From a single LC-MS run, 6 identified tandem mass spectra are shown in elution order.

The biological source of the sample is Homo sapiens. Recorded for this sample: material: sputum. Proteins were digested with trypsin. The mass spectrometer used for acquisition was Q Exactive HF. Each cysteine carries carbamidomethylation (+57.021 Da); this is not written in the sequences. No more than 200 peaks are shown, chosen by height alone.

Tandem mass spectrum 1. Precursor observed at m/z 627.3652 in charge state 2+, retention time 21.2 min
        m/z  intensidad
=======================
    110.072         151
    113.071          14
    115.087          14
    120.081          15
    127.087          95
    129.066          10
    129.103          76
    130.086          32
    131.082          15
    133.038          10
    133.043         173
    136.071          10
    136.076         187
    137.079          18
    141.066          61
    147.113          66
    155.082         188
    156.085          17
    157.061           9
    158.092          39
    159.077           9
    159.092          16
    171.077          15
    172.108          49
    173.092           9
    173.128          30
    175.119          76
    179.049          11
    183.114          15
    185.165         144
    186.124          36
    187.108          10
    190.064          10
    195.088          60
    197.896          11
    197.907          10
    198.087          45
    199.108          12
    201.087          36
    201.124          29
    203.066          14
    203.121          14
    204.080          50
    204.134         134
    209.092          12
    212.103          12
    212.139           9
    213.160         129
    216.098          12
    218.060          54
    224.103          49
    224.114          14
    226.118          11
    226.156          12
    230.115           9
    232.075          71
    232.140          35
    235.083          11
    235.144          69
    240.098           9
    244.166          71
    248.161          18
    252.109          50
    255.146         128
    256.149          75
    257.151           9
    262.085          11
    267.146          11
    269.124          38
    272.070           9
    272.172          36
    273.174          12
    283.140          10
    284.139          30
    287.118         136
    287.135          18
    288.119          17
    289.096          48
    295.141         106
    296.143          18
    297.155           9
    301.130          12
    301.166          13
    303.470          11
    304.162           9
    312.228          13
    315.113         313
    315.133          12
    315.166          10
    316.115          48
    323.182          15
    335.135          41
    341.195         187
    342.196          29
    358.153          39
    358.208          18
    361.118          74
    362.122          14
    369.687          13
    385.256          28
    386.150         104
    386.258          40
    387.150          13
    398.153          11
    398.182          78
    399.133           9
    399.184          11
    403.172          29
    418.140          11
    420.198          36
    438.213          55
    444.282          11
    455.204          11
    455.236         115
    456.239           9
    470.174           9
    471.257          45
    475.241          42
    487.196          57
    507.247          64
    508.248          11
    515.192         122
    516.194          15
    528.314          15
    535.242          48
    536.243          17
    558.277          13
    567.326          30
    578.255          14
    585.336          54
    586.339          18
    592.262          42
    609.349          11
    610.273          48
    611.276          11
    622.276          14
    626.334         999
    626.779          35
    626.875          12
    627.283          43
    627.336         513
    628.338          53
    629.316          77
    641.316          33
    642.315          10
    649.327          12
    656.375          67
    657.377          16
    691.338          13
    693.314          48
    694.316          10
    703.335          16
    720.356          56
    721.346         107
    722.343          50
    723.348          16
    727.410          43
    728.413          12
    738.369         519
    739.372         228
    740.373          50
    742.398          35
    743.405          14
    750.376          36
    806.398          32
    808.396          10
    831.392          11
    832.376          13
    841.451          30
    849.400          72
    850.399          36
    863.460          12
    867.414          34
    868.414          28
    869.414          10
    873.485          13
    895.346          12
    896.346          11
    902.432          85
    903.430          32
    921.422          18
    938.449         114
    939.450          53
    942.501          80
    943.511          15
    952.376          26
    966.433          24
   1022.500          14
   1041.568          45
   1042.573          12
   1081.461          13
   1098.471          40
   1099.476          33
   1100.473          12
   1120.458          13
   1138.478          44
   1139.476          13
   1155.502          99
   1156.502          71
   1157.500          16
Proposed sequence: LVVTNAAGGLNPK
Confidence: 0.90
Runners-up: nothing close
Chemical formula: C55H96N16O17
Cleavage: one end was not made by the enzyme
What each peak is: 185.17 (a2), 213.16 (b2), 942.50 (y10), 129.10 (y1-H2O), 244.17 (y2), 656.38 (y7), 147.11 (y1), 585.34 (y6), 1041.57 (y11), 727.41 (y8), 130.09 (y1-NH3), 841.45 (y9), 358.21 (y3), 586.34 (y6 M+1), 657.38 (y7 M+1), 528.31 (y5), 943.51 (y10 M+1), 312.23 (b3), 1042.57 (y11 M+1), 226.16 (y2-H2O), 728.41 (y8 M+1)

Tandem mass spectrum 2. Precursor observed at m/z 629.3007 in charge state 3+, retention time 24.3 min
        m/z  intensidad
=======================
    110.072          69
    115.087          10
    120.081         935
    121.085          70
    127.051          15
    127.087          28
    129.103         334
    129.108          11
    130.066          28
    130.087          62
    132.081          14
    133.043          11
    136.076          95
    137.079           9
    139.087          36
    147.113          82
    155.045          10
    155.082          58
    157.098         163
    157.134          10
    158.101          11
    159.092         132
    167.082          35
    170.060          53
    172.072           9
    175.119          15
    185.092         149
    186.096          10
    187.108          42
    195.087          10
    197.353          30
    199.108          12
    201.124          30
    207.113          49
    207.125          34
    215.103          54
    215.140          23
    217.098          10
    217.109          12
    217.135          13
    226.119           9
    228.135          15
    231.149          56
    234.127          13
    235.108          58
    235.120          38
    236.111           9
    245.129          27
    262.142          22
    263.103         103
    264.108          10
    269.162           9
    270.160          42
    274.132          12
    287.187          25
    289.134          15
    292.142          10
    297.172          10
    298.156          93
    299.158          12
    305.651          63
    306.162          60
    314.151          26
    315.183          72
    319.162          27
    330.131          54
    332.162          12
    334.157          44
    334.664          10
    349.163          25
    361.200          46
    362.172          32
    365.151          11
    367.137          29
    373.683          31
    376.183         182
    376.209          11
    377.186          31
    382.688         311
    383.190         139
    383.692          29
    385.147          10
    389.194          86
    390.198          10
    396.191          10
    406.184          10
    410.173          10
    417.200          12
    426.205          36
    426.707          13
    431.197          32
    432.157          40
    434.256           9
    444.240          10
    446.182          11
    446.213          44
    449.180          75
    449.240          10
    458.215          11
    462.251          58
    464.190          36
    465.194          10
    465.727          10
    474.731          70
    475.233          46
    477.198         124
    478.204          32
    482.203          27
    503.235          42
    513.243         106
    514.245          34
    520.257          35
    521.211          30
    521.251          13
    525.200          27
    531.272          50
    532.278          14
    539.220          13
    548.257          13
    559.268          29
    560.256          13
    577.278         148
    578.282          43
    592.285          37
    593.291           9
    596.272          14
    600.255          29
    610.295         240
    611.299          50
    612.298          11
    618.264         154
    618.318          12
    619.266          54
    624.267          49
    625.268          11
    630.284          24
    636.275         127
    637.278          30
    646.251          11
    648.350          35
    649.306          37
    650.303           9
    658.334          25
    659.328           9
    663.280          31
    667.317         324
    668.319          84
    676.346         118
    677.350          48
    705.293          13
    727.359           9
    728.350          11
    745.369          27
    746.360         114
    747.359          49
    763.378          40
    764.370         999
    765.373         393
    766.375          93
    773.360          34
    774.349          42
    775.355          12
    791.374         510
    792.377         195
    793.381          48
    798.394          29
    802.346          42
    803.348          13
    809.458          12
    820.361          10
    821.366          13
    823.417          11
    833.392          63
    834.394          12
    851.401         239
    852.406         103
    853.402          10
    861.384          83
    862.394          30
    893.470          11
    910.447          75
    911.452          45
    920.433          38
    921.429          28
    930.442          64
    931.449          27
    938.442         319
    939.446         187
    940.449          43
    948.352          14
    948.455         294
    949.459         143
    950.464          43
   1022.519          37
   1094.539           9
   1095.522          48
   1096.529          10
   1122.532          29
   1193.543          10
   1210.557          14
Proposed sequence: KWFDVDFPSPGPHGGDK
Confidence: 0.99
Runners-up: nothing close
Chemical formula: C88H120N22O25
Cleavage: one end was not made by the enzyme
What each peak is: 764.37 (y8), 120.08 (Imm-F), 791.37 (b6), 765.37 (y8 M+1), 129.10 (y1-H2O), 667.32 (y7), 938.44 (b7), 382.69 (y8++), 948.46 (y10), 610.30 (y6), 851.40 (y9), 792.38 (b6 M+1), 939.45 (b7 M+1), 376.18 (y4), 157.10 (internal PS-CO), 185.09 (internal PS), 577.28 (b4), 949.46 (y10 M+1), 383.19 (y8++ M+1), 159.09 (Imm-W), 477.20 (internal FDVD), 676.35 (b5), 746.36 (y8-H2O), 513.24 (y5), 852.41 (y9 M+1), 263.10 (internal FD), 766.38 (y8 M+2), 298.16 (b2-NH3), 389.19 (internal PGPH), 668.32 (y7 M+1), 861.38 (b16-H2O++), 147.11 (y1), 449.18 (internal WFD), 910.45 (a7), 315.18 (b2), 474.73 (y10++), 121.09 (Imm-F M+1), 110.07 (Imm-H), 930.44 (y10-H2O), 833.39 (y9-H2O), 305.65 (y6++), 130.09 (y1-NH3), 306.16 (internal WF-CO), 235.11 (internal FD-CO), 462.25 (b3), 155.08 (internal PG), 330.13 (internal DVD), 215.10 (internal DV), 611.30 (y6 M+1), 747.36 (y8-H2O M+1), 793.38 (b6 M+2), 677.35 (b5 M+1), 1095.52 (y11), 475.23 (y10++ M+1), 911.45 (a7 M+1), 446.21 (internal PGPHG), 334.16 (internal WF), 940.45 (b7 M+2), 578.28 (b4 M+1), 950.46 (y10 M+2), 187.11 (internal DV-CO), 503.24 (internal PGPHGG), 774.35 (b6-NH3), 763.38 (a6), 920.43 (b7-H2O), 235.12 (internal PH), 592.29 (y6-H2O), 649.31 (y7-H2O), 426.21 (y9++), 464.19 (internal PHGGD), 167.08 (internal PS-H2O), 648.35 (a5), 514.25 (y5 M+1), 207.13 (internal PH-CO), 773.36 (b6-H2O), 362.17 (internal FDV), 478.20 (internal FDVD M+1), 377.19 (y4 M+1), 373.68 (y8-H2O++), 383.69 (y8++ M+2), 559.27 (b4-H2O), 1122.53 (b9), 367.14 (internal HGGD), 127.09 (internal PG-CO), 921.43 (b7-H2O M+1), 245.13 (internal FP), 319.16 (y3), 931.45 (y10-H2O M+1), 314.15 (internal FPS-H2O), 349.16 (internal GPHG), 287.19 (a2), 658.33 (b5-H2O), 262.14 (y2), 1210.56 (y12), 217.14 (internal FP-CO), 426.71 (y9++ M+1), 560.26 (b4-NH3), 299.16 (b2-NH3 M+1), 775.36 (b6-NH3 M+1), 417.20 (y9-H2O++), 332.16 (internal FPS), 834.39 (y9-H2O M+1), 612.30 (y6 M+2), 158.10 (internal PS-CO M+1), 186.10 (internal PS M+1), 1096.53 (y11 M+1), 853.40 (y9 M+2), 297.17 (b2-H2O), 444.24 (b3-H2O), 264.11 (internal FD M+1), 292.14 (internal GPH), 396.19 (b6++), 465.19 (internal PHGGD M+1), 465.73 (y10-H2O++), 195.09 (internal HG), 390.20 (internal PGPH M+1), 434.26 (a3), 1094.54 (a9), 593.29 (y6-H2O M+1), 236.11 (internal FD-CO M+1)

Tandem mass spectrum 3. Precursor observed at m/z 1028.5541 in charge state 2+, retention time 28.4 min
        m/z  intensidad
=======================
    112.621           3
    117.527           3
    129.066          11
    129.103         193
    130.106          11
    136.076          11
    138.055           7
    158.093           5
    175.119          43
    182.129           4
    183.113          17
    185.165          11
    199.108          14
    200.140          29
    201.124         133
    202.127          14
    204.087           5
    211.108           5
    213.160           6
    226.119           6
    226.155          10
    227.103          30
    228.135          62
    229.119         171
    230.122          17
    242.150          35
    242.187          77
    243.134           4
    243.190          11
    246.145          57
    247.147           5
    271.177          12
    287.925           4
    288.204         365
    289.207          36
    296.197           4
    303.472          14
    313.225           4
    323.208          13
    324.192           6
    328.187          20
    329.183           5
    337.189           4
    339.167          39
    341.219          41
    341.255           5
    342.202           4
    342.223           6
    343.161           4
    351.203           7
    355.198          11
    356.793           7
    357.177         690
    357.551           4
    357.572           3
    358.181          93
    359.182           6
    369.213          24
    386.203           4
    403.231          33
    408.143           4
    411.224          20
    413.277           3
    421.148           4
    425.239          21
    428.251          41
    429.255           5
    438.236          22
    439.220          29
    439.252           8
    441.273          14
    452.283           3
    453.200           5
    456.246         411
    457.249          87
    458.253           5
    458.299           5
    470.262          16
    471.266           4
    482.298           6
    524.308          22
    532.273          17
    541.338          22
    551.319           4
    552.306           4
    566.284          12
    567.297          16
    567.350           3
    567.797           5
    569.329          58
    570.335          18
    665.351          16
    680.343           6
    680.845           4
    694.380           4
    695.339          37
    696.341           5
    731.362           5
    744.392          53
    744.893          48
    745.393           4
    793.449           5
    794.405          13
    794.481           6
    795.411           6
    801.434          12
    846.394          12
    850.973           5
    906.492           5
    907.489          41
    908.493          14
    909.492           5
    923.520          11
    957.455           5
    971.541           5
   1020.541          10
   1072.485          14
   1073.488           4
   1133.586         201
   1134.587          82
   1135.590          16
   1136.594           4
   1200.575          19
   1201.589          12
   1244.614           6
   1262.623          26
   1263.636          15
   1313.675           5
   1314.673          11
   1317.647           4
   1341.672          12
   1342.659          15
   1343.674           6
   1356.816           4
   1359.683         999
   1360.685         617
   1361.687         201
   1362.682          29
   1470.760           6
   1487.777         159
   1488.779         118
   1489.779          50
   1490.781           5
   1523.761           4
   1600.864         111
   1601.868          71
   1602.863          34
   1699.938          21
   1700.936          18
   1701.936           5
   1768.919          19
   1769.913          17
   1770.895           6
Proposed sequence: DLQVLKPEPELVYEDLR
Confidence: 0.99
Runners-up: nothing close
Chemical formula: C93H150N22O30
Cleavage: one end was not made by the enzyme
What each peak is: 1359.68 (y11), 357.18 (b3), 1360.69 (y11 M+1), 456.25 (b4), 288.20 (y2), 1361.69 (y11 M+2), 1133.59 (y9), 229.12 (b2), 1487.78 (y12), 201.12 (a2), 1488.78 (y12 M+1), 1600.86 (y13), 358.18 (b3 M+1), 457.25 (b4 M+1), 1134.59 (y9 M+1), 242.19 (internal LK), 1601.87 (y13 M+1), 228.14 (internal QV), 569.33 (b5), 744.39 (y12++), 1489.78 (y12 M+2), 744.89 (y12++ M+1), 175.12 (y1), 428.25 (a4), 907.49 (y7), 341.22 (internal LQV), 339.17 (b3-H2O), 695.34 (y5), 289.21 (y2 M+1), 242.15 (internal LQ), 1602.86 (y13 M+2), 403.23 (y3), 227.10 (internal PE), 200.14 (internal QV-CO), 439.22 (b4-NH3), 1362.68 (y11 M+3), 1262.62 (y10), 438.24 (b4-H2O), 541.34 (a5), 1699.94 (y14), 1768.92 (b15), 1700.94 (y14 M+1), 570.34 (b5 M+1), 230.12 (b2 M+1), 1769.91 (b15 M+1), 532.27 (y4), 1135.59 (y9 M+2), 665.35 (internal PEPELV), 567.30 (y9++), 1342.66 (y11-NH3), 1263.64 (y10 M+1), 202.13 (a2 M+1), 199.11 (internal PE-CO), 908.49 (y7 M+1), 794.41 (y6), 1341.67 (y11-H2O), 566.28 (internal PEPEL), 271.18 (y2-NH3), 355.20 (internal KPE), 923.52 (b8), 243.19 (internal LK M+1), 136.08 (Imm-Y), 185.17 (internal VL-CO), 226.16 (internal KP), 1343.67 (y11-NH3 M+1), 1244.61 (y10-H2O), 213.16 (internal VL), 794.48 (b7), 795.41 (y6 M+1), 359.18 (b3 M+2), 680.34 (y11++), 324.19 (internal ELV-H2O), 342.22 (internal LQV M+1), 1470.76 (y12-NH3), 429.26 (a4 M+1), 696.34 (y5 M+1), 906.49 (b8-NH3), 1490.78 (y12 M+3), 909.49 (y7 M+2), 341.26 (internal VLK), 1701.94 (y14 M+2), 458.25 (b4 M+2), 567.80 (y9++ M+1), 731.36 (internal PELVYE), 211.11 (b2-H2O), 453.20 (internal PEPE), 329.18 (a3), 158.09 (y1-NH3), 408.14 (internal YED), 551.32 (b5-H2O), 680.85 (y11++ M+1), 745.39 (y12++ M+2), 386.20 (y3-NH3), 552.31 (b5-NH3), 1136.59 (y9 M+3), 243.13 (internal EL), 337.19 (internal KPE-H2O), 342.20 (internal ELV)

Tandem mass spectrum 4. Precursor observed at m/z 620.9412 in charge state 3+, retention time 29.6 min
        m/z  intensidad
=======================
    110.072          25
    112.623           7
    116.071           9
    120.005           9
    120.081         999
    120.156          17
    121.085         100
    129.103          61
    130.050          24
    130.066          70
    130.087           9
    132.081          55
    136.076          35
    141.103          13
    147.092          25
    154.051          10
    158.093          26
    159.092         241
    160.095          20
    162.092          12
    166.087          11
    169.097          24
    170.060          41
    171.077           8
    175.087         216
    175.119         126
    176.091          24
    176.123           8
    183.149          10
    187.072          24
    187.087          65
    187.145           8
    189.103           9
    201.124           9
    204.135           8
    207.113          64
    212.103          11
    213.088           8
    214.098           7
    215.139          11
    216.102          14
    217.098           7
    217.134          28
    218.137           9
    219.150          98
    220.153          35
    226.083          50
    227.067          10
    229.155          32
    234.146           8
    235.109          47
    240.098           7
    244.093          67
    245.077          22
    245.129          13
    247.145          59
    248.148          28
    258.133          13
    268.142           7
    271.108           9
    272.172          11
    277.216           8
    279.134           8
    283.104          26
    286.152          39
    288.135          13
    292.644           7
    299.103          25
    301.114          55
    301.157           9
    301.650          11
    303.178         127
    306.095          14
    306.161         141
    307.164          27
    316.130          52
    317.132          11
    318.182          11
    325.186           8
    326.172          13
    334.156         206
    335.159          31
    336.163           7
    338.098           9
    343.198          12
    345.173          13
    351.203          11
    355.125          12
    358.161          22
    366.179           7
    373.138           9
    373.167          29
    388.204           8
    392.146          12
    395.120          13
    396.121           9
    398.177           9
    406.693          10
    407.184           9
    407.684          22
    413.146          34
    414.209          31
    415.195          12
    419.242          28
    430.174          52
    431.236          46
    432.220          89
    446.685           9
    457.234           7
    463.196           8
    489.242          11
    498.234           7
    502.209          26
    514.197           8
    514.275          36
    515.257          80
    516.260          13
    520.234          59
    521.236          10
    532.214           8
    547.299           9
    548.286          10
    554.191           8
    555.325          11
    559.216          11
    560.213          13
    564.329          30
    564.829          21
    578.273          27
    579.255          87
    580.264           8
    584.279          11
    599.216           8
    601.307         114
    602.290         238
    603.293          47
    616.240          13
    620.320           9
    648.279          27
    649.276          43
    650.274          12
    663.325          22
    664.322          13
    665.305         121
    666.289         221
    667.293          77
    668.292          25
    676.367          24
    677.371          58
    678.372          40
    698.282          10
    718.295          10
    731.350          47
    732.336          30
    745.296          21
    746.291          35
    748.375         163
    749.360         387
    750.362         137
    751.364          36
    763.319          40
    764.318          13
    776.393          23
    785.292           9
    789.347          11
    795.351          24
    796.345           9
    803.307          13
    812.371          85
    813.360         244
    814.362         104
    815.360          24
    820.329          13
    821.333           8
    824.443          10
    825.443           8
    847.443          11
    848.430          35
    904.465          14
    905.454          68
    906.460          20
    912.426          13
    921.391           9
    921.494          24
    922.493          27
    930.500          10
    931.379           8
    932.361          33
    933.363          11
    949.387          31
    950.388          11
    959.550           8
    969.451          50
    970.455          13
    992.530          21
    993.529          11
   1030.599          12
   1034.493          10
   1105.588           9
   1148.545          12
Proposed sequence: FWWENEGVFSM[Oxidation]Q[Deamidated]QR
Confidence: 0.95
Runners-up: nothing close
Chemical formula: C85H113N21O25S
What each peak is: 120.08 (Imm-F), 749.36 (y6-CH4SO), 813.36 (y6), 159.09 (Imm-W), 602.29 (y5-CH4SO), 666.29 (y5), 334.16 (b2), 306.16 (a2), 750.36 (y6-CH4SO M+1), 303.18 (y2), 175.12 (y1), 814.36 (y6 M+1), 121.09 (Imm-F M+1), 219.15 (internal VF-CO), 432.22 (y3), 579.26 (y4), 515.26 (y4-CH4SO), 667.29 (y5 M+1), 905.45 (y8-CH4SO), 244.09 (internal EN), 207.11 (internal FS-CO), 247.15 (internal VF), 520.23 (b3), 301.11 (internal NEG), 316.13 (internal WE), 430.17 (internal WEN), 969.45 (y8), 226.08 (internal EN-H2O), 603.29 (y5-CH4SO M+1), 235.11 (internal FS), 649.28 (b4), 763.32 (b5), 286.15 (y2-NH3), 751.36 (y6-CH4SO M+2), 848.43 (y7-CH4SO), 746.29 (b5-NH3), 220.15 (internal VF-CO M+1), 932.36 (b7-NH3), 414.21 (y3-H2O), 949.39 (b7), 335.16 (b2 M+1), 373.17 (internal WW), 307.16 (a2 M+1), 648.28 (y5-H2O), 502.21 (internal WWE), 158.09 (y1-NH3), 283.10 (internal NEG-H2O), 668.29 (y5 M+2), 815.36 (y6 M+2), 795.35 (y6-H2O), 187.07 (internal EG), 160.10 (Imm-W M+1), 906.46 (y8-CH4SO M+1), 516.26 (y4-CH4SO M+1), 764.32 (b5 M+1), 970.46 (y8 M+1), 288.14 (internal WE-CO), 345.17 (internal WW-CO), 912.43 (y7), 355.13 (internal ENE-H2O), 415.20 (y3-NH3), 650.27 (b4 M+1), 317.13 (internal WE M+1), 933.36 (b7-NH3 M+1), 950.39 (b7 M+1), 559.22 (internal WENE), 1034.49 (y9-CH4SO), 521.24 (b3 M+1), 398.18 (y6-H2O++), 921.39 (a7), 373.14 (internal ENE), 407.18 (y6++), 176.12 (y1 M+1), 931.38 (b7-H2O), 336.16 (b2 M+2), 217.10 (internal FS-H2O)

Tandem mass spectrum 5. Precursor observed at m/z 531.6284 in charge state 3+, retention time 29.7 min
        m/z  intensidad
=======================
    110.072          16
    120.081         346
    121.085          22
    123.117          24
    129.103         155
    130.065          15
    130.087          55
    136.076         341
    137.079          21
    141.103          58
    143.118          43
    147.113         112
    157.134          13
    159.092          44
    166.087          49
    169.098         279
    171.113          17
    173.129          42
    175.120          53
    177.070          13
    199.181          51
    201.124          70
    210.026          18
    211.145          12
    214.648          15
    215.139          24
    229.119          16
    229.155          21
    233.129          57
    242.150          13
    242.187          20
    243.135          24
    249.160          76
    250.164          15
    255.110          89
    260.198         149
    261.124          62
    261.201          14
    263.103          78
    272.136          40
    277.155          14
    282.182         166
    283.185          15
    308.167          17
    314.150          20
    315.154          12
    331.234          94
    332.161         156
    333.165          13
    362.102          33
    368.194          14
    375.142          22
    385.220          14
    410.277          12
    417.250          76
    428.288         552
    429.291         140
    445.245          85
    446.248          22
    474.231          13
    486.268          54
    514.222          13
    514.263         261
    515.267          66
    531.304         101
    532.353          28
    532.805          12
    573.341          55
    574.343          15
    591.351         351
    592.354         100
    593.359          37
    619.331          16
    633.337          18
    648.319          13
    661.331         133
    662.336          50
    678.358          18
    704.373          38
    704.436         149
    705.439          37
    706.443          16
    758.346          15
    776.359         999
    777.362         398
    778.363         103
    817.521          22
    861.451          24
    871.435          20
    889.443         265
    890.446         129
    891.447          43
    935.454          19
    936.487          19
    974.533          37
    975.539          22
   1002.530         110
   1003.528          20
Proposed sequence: DRLEFDLLYPAIK
Confidence: 0.99
Runners-up: nothing close
Chemical formula: C75H117N17O21
Cleavage: one end was not made by the enzyme
What each peak is: 776.36 (b6), 428.29 (y4), 777.36 (b6 M+1), 591.35 (y5), 120.08 (Imm-F), 136.08 (Imm-Y), 169.10 (internal PA), 889.44 (b7), 514.26 (b4), 282.18 (internal PAI), 332.16 (internal YPA), 129.10 (y1-H2O), 260.20 (y2), 704.44 (y6), 429.29 (y4 M+1), 661.33 (b5), 890.45 (b7 M+1), 147.11 (y1), 1002.53 (b8), 778.36 (b6 M+2), 592.35 (y5 M+1), 331.23 (y3), 255.11 (b2-NH3), 445.25 (internal LYPA), 263.10 (internal FD), 249.16 (internal LY-CO), 201.12 (internal DL-CO), 515.27 (b4 M+1), 261.12 (internal YP), 141.10 (internal PA-CO), 233.13 (internal YP-CO), 130.09 (y1-NH3), 486.27 (a4), 662.34 (b5 M+1), 891.45 (b7 M+2), 272.14 (b2), 705.44 (y6 M+1), 974.53 (a8), 593.36 (y5 M+2), 861.45 (a7), 243.14 (internal LE), 215.14 (internal LE-CO), 121.09 (Imm-F M+1), 817.52 (y7), 446.25 (internal LYPA M+1), 975.54 (a8 M+1), 137.08 (Imm-Y M+1), 242.19 (y2-H2O), 871.44 (b7-H2O), 1003.53 (b8 M+1), 633.34 (a5), 706.44 (y6 M+2), 229.12 (internal DL), 250.16 (internal LY-CO M+1), 283.19 (internal PAI M+1), 214.65 (y4++), 758.35 (b6-H2O), 385.22 (b3), 261.20 (y2 M+1), 277.16 (internal LY), 368.19 (b3-NH3), 333.17 (internal YPA M+1), 410.28 (y4-H2O)

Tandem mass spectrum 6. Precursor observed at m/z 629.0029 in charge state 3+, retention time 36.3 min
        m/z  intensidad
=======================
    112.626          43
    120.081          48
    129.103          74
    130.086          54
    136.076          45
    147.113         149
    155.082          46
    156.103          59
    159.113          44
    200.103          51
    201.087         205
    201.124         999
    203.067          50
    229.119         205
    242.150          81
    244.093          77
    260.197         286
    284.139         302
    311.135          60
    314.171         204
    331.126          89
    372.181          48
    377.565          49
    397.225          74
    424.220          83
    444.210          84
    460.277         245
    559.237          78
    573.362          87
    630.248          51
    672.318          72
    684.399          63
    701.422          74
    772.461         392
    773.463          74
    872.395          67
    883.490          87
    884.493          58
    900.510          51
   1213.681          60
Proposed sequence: DLSDQIAELQAQIAELK
Confidence: 0.99
Runners-up: nothing close
Chemical formula: C81H137N21O30
Cleavage: one end was not made by the enzyme
What each peak is: 201.12 (a2), 772.46 (y7), 260.20 (y2), 460.28 (y4), 201.09 (internal AE), 229.12 (b2), 314.17 (internal IAE), 147.11 (y1), 331.13 (internal SDQ), 883.49 (y8-NH3), 573.36 (y5), 444.21 (internal LSDQ), 242.15 (internal QI), 559.24 (b5), 244.09 (internal DQ), 701.42 (y6), 773.46 (y7 M+1), 129.10 (y1-H2O), 672.32 (b6), 872.40 (b8), 684.40 (y6-NH3), 1213.68 (y11), 884.49 (y8-NH3 M+1), 130.09 (y1-NH3), 200.10 (internal QA), 900.51 (y8), 203.07 (internal SD)